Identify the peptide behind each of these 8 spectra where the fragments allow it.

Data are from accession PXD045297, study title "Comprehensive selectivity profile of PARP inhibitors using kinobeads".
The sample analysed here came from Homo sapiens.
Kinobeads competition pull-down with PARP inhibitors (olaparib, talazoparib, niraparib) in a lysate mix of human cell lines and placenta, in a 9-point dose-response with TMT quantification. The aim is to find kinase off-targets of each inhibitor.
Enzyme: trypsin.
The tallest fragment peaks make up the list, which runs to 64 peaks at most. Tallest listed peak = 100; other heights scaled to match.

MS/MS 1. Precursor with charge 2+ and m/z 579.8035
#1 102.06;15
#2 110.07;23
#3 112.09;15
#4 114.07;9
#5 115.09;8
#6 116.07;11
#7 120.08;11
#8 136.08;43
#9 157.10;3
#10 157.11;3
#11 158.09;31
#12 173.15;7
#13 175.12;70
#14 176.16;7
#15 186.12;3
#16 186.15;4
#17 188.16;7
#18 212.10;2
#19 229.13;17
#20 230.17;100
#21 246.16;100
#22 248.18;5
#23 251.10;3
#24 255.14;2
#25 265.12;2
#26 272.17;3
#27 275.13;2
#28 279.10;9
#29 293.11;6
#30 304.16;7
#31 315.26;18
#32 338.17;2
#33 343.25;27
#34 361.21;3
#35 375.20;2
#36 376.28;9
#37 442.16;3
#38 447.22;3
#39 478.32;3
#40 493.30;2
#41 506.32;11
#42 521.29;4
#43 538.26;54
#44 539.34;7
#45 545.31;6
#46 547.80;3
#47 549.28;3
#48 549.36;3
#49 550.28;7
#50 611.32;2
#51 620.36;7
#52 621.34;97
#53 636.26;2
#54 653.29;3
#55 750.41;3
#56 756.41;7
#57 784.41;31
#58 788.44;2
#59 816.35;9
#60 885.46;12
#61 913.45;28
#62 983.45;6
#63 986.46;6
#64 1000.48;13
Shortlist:
* (tmt)-LYDYEAR [99%]
Share of listed intensity explained: 78%
Measured neutral mass: 1157.592 Da
Assigned peaks:
#1 102.06;15 E immonium
#2 110.07;23 ?
#3 112.09;15 R-NH3 immonium
#4 114.07;9 ?
#5 115.09;8 ?
#6 116.07;11 ?
#7 120.08;11 ?
#8 136.08;43 Y immonium
#9 157.10;3 ?
#10 157.11;3 y1-H2O+
#11 158.09;31 y1-NH3+
#12 173.15;7 ?
#13 175.12;70 y1+
#14 176.16;7 ?
#15 186.12;3 ?
#16 186.15;4 ?
#17 188.16;7 ?
#18 212.10;2 ?
#19 229.13;17 y2-NH3+
#20 230.17;100 tag ion
#21 246.16;100 y2+
#22 248.18;5 ?
#23 251.10;3 YD-CO internal
#24 255.14;2 ?
#25 265.12;2 YE-CO internal
#26 272.17;3 ?
#27 275.13;2 ?
#28 279.10;9 YD internal
#29 293.11;6 YE internal
#30 304.16;7 ?
#31 315.26;18 a1+
#32 338.17;2 ?
#33 343.25;27 b1+
#34 361.21;3 ?
#35 375.20;2 y3+
#36 376.28;9 ?
#37 442.16;3 YDY internal
#38 447.22;3 ?
#39 478.32;3 a2+
#40 493.30;2 ?
#41 506.32;11 b2+
#42 521.29;4 ?
#43 538.26;54 y4+
#44 539.34;7 ?
#45 545.31;6 ?
#46 547.80;3 ?
#47 549.28;3 ?
#48 549.36;3 ?
#49 550.28;7 ?
#50 611.32;2 ?
#51 620.36;7 ?
#52 621.34;97 b3+
#53 636.26;2 y5-NH3+
#54 653.29;3 y5+
#55 750.41;3 ?
#56 756.41;7 a4+
#57 784.41;31 b4+
#58 788.44;2 ?
#59 816.35;9 y6+
#60 885.46;12 a5+
#61 913.45;28 b5+
#62 983.45;6 ?
#63 986.46;6 ?
#64 1000.48;13 ?

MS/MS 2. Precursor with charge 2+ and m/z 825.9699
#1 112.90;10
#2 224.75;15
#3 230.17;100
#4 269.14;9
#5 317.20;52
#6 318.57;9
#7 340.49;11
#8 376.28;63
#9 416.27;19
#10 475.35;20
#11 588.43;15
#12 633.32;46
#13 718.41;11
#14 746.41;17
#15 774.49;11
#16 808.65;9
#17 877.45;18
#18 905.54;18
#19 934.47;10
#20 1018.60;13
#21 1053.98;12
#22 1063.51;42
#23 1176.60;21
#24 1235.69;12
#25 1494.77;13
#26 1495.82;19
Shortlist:
* (tmt)-SVGC(cam)IMGELVK(tmt) [99%]
Share of listed intensity explained: 82%
Measured neutral mass: 1649.925 Da
Assigned peaks:
#1 112.90;10 ?
#2 224.75;15 ?
#3 230.17;100 tag ion
#4 269.14;9 ?
#5 317.20;52 b1+
#6 318.57;9 ?
#7 340.49;11 ?
#8 376.28;63 y1+
#9 416.27;19 b2+
#10 475.35;20 y2+
#11 588.43;15 y3+
#12 633.32;46 b4+
#13 718.41;11 a5+
#14 746.41;17 b5+
#15 774.49;11 y5+
#16 808.65;9 ?
#17 877.45;18 b6+
#18 905.54;18 y6+
#19 934.47;10 b7+
#20 1018.60;13 y7+
#21 1053.98;12 ?
#22 1063.51;42 b8+
#23 1176.60;21 b9+
#24 1235.69;12 y9+
#25 1494.77;13 ?
#26 1495.82;19 ?

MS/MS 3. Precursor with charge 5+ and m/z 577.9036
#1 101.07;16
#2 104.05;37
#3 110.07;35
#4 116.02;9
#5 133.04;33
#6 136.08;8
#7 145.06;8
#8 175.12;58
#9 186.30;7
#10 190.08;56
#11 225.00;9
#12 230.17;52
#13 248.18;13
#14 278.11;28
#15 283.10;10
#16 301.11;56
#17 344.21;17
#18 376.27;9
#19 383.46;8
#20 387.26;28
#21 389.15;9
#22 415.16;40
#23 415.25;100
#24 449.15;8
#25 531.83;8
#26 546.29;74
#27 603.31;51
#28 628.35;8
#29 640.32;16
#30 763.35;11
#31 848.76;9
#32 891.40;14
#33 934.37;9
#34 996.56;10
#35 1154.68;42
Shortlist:
* (tmt)-NAMGC(cam)QILENRN(deam)GSLK(tmt)PGSSHR [70%]
* (tmt)-NAMGC(cam)QILEN(deam)RNGSLK(tmt)PGSSHR [15%]
Measured neutral mass: 2884.482 Da
Assigned peaks for the leading candidate:
#1 101.07;16 Q immonium
#2 104.05;37 M immonium
#3 110.07;35 H immonium
#4 116.02;9 ?
#5 133.04;33 C(cam) immonium
#6 136.08;8 ?
#7 145.06;8 GS internal
#8 175.12;58 y1+
#9 186.30;7 ?
#10 190.08;56 ?
#11 225.00;9 ?
#12 230.17;52 tag ion
#13 248.18;13 ?
#14 278.11;28 ?
#15 283.10;10 ?
#16 301.11;56 ?
#17 344.21;17 b1+
#18 376.27;9 ?
#19 383.46;8 ?
#20 387.26;28 a2+
#21 389.15;9 ?
#22 415.16;40 ?
#23 415.25;100 b2+
#24 449.15;8 ?
#25 531.83;8 ?
#26 546.29;74 b3+
#27 603.31;51 b4+
#28 628.35;8 ?
#29 640.32;16 y6+
#30 763.35;11 b5+
#31 848.76;9 ?
#32 891.40;14 b6+
#33 934.37;9 ?
#34 996.56;10 ?
#35 1154.68;42 ?

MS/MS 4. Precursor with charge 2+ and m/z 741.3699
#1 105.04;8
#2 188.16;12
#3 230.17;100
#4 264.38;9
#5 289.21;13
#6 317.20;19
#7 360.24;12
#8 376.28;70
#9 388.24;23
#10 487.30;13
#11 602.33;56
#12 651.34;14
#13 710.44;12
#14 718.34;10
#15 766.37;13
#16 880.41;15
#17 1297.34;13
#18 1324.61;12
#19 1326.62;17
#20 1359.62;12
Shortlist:
* (tmt)-SAVDNDC(cam)DK(tmt) [99%]
Share of listed intensity explained: 77%
Measured neutral mass: 1480.725 Da
Assigned peaks:
#1 105.04;8 ?
#2 188.16;12 ?
#3 230.17;100 tag ion
#4 264.38;9 ?
#5 289.21;13 a1+
#6 317.20;19 b1+
#7 360.24;12 a2+
#8 376.28;70 y1+
#9 388.24;23 b2+
#10 487.30;13 b3+
#11 602.33;56 b4+
#12 651.34;14 y3+
#13 710.44;12 ?
#14 718.34;10 ?
#15 766.37;13 y4+
#16 880.41;15 y5+
#17 1297.34;13 ?
#18 1324.61;12 ?
#19 1326.62;17 ?
#20 1359.62;12 ?

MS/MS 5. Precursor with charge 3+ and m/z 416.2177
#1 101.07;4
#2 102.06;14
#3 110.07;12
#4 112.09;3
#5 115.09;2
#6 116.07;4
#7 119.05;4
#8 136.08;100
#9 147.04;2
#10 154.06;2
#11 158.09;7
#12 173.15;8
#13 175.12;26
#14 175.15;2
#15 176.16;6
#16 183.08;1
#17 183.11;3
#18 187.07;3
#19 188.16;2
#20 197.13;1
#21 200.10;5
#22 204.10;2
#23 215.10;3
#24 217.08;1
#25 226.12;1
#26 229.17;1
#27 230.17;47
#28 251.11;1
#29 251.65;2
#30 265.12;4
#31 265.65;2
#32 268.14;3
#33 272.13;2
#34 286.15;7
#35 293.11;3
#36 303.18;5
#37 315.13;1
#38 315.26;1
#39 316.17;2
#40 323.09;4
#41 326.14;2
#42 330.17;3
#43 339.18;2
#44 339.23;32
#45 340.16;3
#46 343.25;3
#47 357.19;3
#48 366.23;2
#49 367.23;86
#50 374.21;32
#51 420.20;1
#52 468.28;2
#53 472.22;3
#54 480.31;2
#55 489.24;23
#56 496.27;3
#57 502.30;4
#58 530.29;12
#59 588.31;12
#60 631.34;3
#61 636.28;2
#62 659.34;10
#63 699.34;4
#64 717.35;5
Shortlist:
* (tmt)-HYEVDAQR [99%]
Share of listed intensity explained: 85%
Measured neutral mass: 1245.631 Da
Assigned peaks:
#1 101.07;4 Q immonium
#2 102.06;14 E immonium
#3 110.07;12 H immonium
#4 112.09;3 R-NH3 immonium
#5 115.09;2 ?
#6 116.07;4 ?
#7 119.05;4 ?
#8 136.08;100 Y immonium
#9 147.04;2 ?
#10 154.06;2 ?
#11 158.09;7 y1-NH3+
#12 173.15;8 ?
#13 175.12;26 y1+
#14 175.15;2 ?
#15 176.16;6 ?
#16 183.08;1 ?
#17 183.11;3 ?
#18 187.07;3 DA internal
#19 188.16;2 ?
#20 197.13;1 ?
#21 200.10;5 AQ internal
#22 204.10;2 ?
#23 215.10;3 VD internal
#24 217.08;1 ?
#25 226.12;1 ?
#26 229.17;1 ?
#27 230.17;47 tag ion
#28 251.11;1 ?
#29 251.65;2 ?
#30 265.12;4 YE-CO internal
#31 265.65;2 b2++
#32 268.14;3 ?
#33 272.13;2 ?
#34 286.15;7 y2-NH3+
#35 293.11;3 YE internal
#36 303.18;5 y2+
#37 315.13;1 DAQ internal
#38 315.26;1 ?
#39 316.17;2 ?
#40 323.09;4 ?
#41 326.14;2 ?
#42 330.17;3 b3++
#43 339.18;2 ?
#44 339.23;32 a1+
#45 340.16;3 ?
#46 343.25;3 ?
#47 357.19;3 y3-NH3+
#48 366.23;2 ?
#49 367.23;86 b1+
#50 374.21;32 y3+
#51 420.20;1 ?
#52 468.28;2 ?
#53 472.22;3 y4-NH3+
#54 480.31;2 ?
#55 489.24;23 y4+
#56 496.27;3 ?
#57 502.30;4 a2+
#58 530.29;12 b2+
#59 588.31;12 y5+
#60 631.34;3 a3+
#61 636.28;2 ?
#62 659.34;10 b3+
#63 699.34;4 y6-H2O+
#64 717.35;5 y6+

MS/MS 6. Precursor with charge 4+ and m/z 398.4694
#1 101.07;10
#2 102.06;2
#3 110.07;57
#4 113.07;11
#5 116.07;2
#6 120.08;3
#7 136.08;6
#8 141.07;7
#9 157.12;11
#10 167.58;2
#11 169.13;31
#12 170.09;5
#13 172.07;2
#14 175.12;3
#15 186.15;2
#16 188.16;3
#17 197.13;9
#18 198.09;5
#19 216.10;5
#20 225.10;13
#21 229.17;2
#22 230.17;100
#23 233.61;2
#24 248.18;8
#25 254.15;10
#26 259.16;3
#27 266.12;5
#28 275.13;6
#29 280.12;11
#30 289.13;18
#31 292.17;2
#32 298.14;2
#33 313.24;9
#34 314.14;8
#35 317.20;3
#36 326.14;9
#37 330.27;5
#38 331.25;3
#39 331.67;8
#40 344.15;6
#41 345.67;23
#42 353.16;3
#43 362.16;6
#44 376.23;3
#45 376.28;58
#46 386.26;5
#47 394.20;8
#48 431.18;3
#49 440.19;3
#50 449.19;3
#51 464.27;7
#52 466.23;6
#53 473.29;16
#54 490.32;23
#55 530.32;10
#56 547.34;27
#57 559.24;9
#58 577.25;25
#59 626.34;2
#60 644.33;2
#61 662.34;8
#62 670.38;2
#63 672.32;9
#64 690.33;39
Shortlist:
* HSHSQLPVGTGNK(tmt) [99%]
Share of listed intensity explained: 77%
Measured neutral mass: 1589.848 Da
Assigned peaks:
#1 101.07;10 Q immonium
#2 102.06;2 ?
#3 110.07;57 H immonium
#4 113.07;11 ?
#5 116.07;2 ?
#6 120.08;3 ?
#7 136.08;6 ?
#8 141.07;7 ?
#9 157.12;11 ?
#10 167.58;2 ?
#11 169.13;31 PV-CO internal
#12 170.09;5 ?
#13 172.07;2 GN internal
#14 175.12;3 ?
#15 186.15;2 ?
#16 188.16;3 ?
#17 197.13;9 PV internal
#18 198.09;5 SQ-H2O internal
#19 216.10;5 SQ internal
#20 225.10;13 b2+
#21 229.17;2 ?
#22 230.17;100 tag ion
#23 233.61;2 ?
#24 248.18;8 ?
#25 254.15;10 PVG internal
#26 259.16;3 ?
#27 266.12;5 ?
#28 275.13;6 ?
#29 280.12;11 b5-H2O++
#30 289.13;18 b5++
#31 292.17;2 ?
#32 298.14;2 ?
#33 313.24;9 ?
#34 314.14;8 ?
#35 317.20;3 ?
#36 326.14;9 ?
#37 330.27;5 ?
#38 331.25;3 ?
#39 331.67;8 ?
#40 344.15;6 b3-H2O+
#41 345.67;23 b6++
#42 353.16;3 HSQ internal
#43 362.16;6 b3+
#44 376.23;3 ?
#45 376.28;58 y1+
#46 386.26;5 ?
#47 394.20;8 b7++
#48 431.18;3 b4-H2O+
#49 440.19;3 SHSQ internal
#50 449.19;3 b4+
#51 464.27;7 ?
#52 466.23;6 ?
#53 473.29;16 y2-NH3+
#54 490.32;23 y2+
#55 530.32;10 y3-NH3+
#56 547.34;27 y3+
#57 559.24;9 b5-H2O+
#58 577.25;25 b5+
#59 626.34;2 ?
#60 644.33;2 ?
#61 662.34;8 a6+
#62 670.38;2 ?
#63 672.32;9 b6-H2O+
#64 690.33;39 b6+

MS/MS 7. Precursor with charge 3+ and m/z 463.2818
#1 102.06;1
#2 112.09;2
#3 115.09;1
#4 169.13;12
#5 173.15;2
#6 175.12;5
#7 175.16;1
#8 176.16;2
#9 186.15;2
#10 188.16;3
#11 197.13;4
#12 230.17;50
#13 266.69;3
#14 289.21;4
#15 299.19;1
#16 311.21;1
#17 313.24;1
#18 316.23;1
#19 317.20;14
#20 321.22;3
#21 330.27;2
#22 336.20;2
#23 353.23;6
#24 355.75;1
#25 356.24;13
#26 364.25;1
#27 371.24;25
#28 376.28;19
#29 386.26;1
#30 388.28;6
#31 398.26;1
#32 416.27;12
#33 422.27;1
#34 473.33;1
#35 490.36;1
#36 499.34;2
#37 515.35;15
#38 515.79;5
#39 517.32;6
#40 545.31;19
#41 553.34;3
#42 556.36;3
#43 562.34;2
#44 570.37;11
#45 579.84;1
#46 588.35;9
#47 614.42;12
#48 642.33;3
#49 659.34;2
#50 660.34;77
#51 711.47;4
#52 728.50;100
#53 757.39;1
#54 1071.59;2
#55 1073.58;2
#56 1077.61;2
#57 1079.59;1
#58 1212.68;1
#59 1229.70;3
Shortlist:
* (tmt)-SVEDPVRK(tmt) [99%]
Share of listed intensity explained: 78%
Measured neutral mass: 1386.824 Da
Assigned peaks:
#1 102.06;1 E immonium
#2 112.09;2 R-NH3 immonium
#3 115.09;1 ?
#4 169.13;12 PV-CO internal
#5 173.15;2 ?
#6 175.12;5 ?
#7 175.16;1 ?
#8 176.16;2 ?
#9 186.15;2 ?
#10 188.16;3 ?
#11 197.13;4 PV internal
#12 230.17;50 tag ion
#13 266.69;3 y2++
#14 289.21;4 a1+
#15 299.19;1 ?
#16 311.21;1 ?
#17 313.24;1 ?
#18 316.23;1 y3++
#19 317.20;14 b1+
#20 321.22;3 ?
#21 330.27;2 ?
#22 336.20;2 ?
#23 353.23;6 PVR internal
#24 355.75;1 ?
#25 356.24;13 y4-NH3++
#26 364.25;1 ?
#27 371.24;25 ?
#28 376.28;19 y1+
#29 386.26;1 ?
#30 388.28;6 a2+
#31 398.26;1 b2-H2O+
#32 416.27;12 b2+
#33 422.27;1 y5++
#34 473.33;1 ?
#35 490.36;1 ?
#36 499.34;2 ?
#37 515.35;15 y2-NH3+
#38 515.79;5 ?
#39 517.32;6 a3+
#40 545.31;19 b3+
#41 553.34;3 ?
#42 556.36;3 ?
#43 562.34;2 ?
#44 570.37;11 ?
#45 579.84;1 ?
#46 588.35;9 ?
#47 614.42;12 y3-NH3+
#48 642.33;3 b4-H2O+
#49 659.34;2 ?
#50 660.34;77 b4+
#51 711.47;4 y4-NH3+
#52 728.50;100 y4+
#53 757.39;1 b5+
#54 1071.59;2 ?
#55 1073.58;2 ?
#56 1077.61;2 ?
#57 1079.59;1 ?
#58 1212.68;1 ?
#59 1229.70;3 ?

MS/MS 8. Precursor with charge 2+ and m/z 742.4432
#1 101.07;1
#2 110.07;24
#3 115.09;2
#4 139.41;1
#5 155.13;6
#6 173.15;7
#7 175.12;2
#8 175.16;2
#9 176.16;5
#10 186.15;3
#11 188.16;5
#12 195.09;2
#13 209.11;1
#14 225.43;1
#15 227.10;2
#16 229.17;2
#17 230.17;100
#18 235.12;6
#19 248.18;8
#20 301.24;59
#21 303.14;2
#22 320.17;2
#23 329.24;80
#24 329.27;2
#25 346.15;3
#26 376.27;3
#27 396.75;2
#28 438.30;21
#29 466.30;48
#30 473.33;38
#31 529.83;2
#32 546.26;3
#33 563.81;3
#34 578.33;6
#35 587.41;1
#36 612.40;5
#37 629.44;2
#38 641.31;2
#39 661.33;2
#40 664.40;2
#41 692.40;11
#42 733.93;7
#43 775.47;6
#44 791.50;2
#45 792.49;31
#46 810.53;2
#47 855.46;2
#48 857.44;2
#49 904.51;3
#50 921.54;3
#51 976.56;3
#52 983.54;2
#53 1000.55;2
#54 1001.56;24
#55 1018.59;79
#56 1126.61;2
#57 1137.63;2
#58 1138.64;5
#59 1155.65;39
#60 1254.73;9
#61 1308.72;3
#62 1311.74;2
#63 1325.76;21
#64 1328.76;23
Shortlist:
* (tmt)-VHPEYRPK(tmt) [99%]
Share of listed intensity explained: 81%
Measured neutral mass: 1482.872 Da
Assigned peaks:
#1 101.07;1 ?
#2 110.07;24 H immonium
#3 115.09;2 ?
#4 139.41;1 ?
#5 155.13;6 ?
#6 173.15;7 ?
#7 175.12;2 ?
#8 175.16;2 ?
#9 176.16;5 ?
#10 186.15;3 ?
#11 188.16;5 ?
#12 195.09;2 ?
#13 209.11;1 ?
#14 225.43;1 ?
#15 227.10;2 PE internal
#16 229.17;2 ?
#17 230.17;100 tag ion
#18 235.12;6 HP internal
#19 248.18;8 ?
#20 301.24;59 a1+
#21 303.14;2 ?
#22 320.17;2 YR internal
#23 329.24;80 b1+
#24 329.27;2 ?
#25 346.15;3 ?
#26 376.27;3 y1+
#27 396.75;2 y4++
#28 438.30;21 a2+
#29 466.30;48 b2+
#30 473.33;38 y2+
#31 529.83;2 ?
#32 546.26;3 PEYR internal
#33 563.81;3 ?
#34 578.33;6 y7++
#35 587.41;1 ?
#36 612.40;5 y3-NH3+
#37 629.44;2 ?
#38 641.31;2 ?
#39 661.33;2 ?
#40 664.40;2 a4+
#41 692.40;11 b4+
#42 733.93;7 precursor-NH3++
#43 775.47;6 y4-NH3+
#44 791.50;2 ?
#45 792.49;31 y4+
#46 810.53;2 ?
#47 855.46;2 b5+
#48 857.44;2 ?
#49 904.51;3 y5-NH3+
#50 921.54;3 y5+
#51 976.56;3 ?
#52 983.54;2 ?
#53 1000.55;2 ?
#54 1001.56;24 y6-NH3+
#55 1018.59;79 y6+
#56 1126.61;2 ?
#57 1137.63;2 y7-H2O+
#58 1138.64;5 ?
#59 1155.65;39 y7+
#60 1254.73;9 ?
#61 1308.72;3 ?
#62 1311.74;2 ?
#63 1325.76;21 ?
#64 1328.76;23 ?